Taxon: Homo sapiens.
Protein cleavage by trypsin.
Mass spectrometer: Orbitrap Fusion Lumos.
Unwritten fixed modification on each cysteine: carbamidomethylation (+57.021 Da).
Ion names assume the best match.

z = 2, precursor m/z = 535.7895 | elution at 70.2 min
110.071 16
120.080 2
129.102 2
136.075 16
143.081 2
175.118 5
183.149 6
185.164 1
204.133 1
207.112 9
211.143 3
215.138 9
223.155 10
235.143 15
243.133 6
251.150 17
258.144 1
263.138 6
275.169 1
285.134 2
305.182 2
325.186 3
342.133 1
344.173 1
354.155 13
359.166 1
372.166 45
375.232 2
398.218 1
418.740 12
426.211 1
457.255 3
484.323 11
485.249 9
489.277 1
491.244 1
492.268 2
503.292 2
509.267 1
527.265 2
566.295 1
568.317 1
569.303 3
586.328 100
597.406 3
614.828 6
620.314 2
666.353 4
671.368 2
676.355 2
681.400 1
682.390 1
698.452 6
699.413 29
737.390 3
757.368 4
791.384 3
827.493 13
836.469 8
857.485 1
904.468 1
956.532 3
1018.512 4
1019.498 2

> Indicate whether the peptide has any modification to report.
The answer is no.

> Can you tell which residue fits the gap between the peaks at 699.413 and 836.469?
The gap amounts to 137.056; the matching residue is histidine (H) at residue mass 137.059.

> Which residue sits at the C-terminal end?
Arginine, symbol R.

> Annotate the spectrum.
110.071: immonium H | 120.080: immonium F | 175.118: y1 | 183.149: int LP-CO | 207.112: a2 | 211.143: int LP | 223.155: int HL-CO | 251.150: int HL | 285.134: int FH | 325.186: int PIN | 344.173: a3 | 354.155: b3-H2O | 359.166: y3-NH3 | 372.166: b3 | 398.218: int FHL | 418.740: y7^2 | 457.255: a4 | 485.249: b4 | 489.277: y4 | 492.268: y8^2 | 568.317: y5-H2O | 569.303: y5-NH3 | 586.328: y5 | 681.400: y6-H2O | 682.390: y6-NH3 | 699.413: y6 | 836.469: y7

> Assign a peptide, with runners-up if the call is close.
SFHLPINSR
Estimated probability: 99%
Could also be: none close

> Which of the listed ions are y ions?
y1, y4, y5, y6, y7 and y8.

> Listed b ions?
b3 and b4.